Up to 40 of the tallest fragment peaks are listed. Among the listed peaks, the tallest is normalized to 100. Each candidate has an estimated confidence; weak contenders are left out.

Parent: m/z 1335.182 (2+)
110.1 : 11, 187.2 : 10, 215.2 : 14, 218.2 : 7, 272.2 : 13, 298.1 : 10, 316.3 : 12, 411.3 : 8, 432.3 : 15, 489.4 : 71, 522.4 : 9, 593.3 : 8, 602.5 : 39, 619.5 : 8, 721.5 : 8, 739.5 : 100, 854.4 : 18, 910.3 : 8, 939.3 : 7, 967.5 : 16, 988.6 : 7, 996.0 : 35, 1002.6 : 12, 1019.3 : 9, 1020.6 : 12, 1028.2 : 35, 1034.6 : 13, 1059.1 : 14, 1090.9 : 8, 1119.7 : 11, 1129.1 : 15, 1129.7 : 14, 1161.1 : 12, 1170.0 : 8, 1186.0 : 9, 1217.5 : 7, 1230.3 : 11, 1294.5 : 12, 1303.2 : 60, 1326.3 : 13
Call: TLTIADNGVGM(ox)NRDEVIDHLGTIAK
How sure: 90%
Mods: oxidation on M11
Chemical formula: C112H189N33O40S
Calculated monoisotopic mass: 2668.3490 Da
Intensity explained: 61%
Cleavages seen: 11 of 24
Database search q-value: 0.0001
Neutral mass: 2668.349 Da
Matched peaks:
110.1 : 11 = H immonium, 187.2 : 10 = a2, 215.2 : 14 = b2, 218.2 : 7 = y2, 272.2 : 13 = none, 298.1 : 10 = b3-H2O, 316.3 : 12 = b3, 411.3 : 8 = b4-H2O, 432.3 : 15 = y4, 489.4 : 71 = y5, 522.4 : 9 = none, 593.3 : 8 = none, 602.5 : 39 = y6, 619.5 : 8 = none, 721.5 : 8 = y7-H2O, 739.5 : 100 = y7, 854.4 : 18 = y8, 910.3 : 8 = none, 939.3 : 7 = none, 967.5 : 16 = y9, 988.6 : 7 = none, 996.0 : 35 = none, 1002.6 : 12 = none, 1019.3 : 9 = y19-H2O(2+), 1020.6 : 12 = none, 1028.2 : 35 = y19(2+), 1034.6 : 13 = b19(2+), 1059.1 : 14 = none, 1090.9 : 8 = b20(2+), 1119.7 : 11 = b21(2+), 1129.1 : 15 = none, 1129.7 : 14 = none, 1161.1 : 12 = none, 1170.0 : 8 = b22(2+), 1186.0 : 9 = none, 1217.5 : 7 = none, 1230.3 : 11 = none, 1294.5 : 12 = none, 1303.2 : 60 = none, 1326.3 : 13 = p-H2O(2+)

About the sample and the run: The sample originates from Salmonella phage SPN3US. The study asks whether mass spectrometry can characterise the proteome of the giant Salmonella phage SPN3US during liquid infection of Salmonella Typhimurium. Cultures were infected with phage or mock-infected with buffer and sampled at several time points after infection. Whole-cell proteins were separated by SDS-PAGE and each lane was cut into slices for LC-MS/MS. Recorded for this sample: material: cells; medium: M9CA medium with glucose. Enzymatic digestion was performed using trypsin. Run on Orbitrap Fusion Lumos. Fragment m/z values are accurate only to about 0.5.